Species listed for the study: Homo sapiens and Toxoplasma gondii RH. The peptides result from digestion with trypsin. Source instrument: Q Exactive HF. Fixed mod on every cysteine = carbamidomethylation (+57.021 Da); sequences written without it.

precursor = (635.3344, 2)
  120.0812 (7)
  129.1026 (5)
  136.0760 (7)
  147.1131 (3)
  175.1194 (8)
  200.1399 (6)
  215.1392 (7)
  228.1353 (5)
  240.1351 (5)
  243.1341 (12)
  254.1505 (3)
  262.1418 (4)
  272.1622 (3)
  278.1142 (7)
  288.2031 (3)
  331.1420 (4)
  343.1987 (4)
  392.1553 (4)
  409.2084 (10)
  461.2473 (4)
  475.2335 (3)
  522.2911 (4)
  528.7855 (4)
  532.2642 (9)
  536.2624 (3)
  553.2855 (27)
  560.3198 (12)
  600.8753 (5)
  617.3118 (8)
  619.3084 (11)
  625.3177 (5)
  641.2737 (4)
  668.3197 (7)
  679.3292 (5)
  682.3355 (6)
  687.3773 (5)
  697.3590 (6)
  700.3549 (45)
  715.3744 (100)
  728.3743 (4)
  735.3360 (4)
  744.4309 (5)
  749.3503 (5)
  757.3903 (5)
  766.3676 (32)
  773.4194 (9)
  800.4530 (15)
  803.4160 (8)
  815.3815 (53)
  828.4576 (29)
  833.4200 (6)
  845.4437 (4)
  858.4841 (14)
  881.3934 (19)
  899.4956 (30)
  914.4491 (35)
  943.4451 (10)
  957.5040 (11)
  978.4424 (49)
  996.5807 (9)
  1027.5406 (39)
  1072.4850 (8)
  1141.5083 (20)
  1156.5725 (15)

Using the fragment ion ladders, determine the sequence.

The precursor at m/z 635.3344 with charge 2+ has a neutral mass of 1268.654 Da.

The y series goes from the C-terminus, and its starting value is water plus a proton (19.018):
y1 175.1194: +156.1016 = R
y 553.2855: +378.1661 = residues left unassigned
y 700.3549: +147.0694 = F
y 815.3815: +115.0266 = D
y 914.4491: +99.0676 = V
y 1027.5406: +113.0915 = L/I
y 1156.5725: +129.0319 = E
From: last y ion; to: whole peptide (MH+); difference: 113.09 = L/I

Partial sequence: LELVDF[gap 378.1661]R. Mass does not tell L from I, so L stands for either.

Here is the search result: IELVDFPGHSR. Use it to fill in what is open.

Gap 378.1661 -> PGHS (378.165)
Calculated mass 1268.651 Da; observed 1268.654 Da.

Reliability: 99%
Interpreted peaks:
175.1194 → y1
553.2855 → y5
700.3549 → y6
815.3815 → y7
914.4491 → y8
1027.5406 → y9
1156.5725 → y10
243.1341 → b2
536.2624 → y5-NH3
215.1392 → a2
120.0812 → Imm-F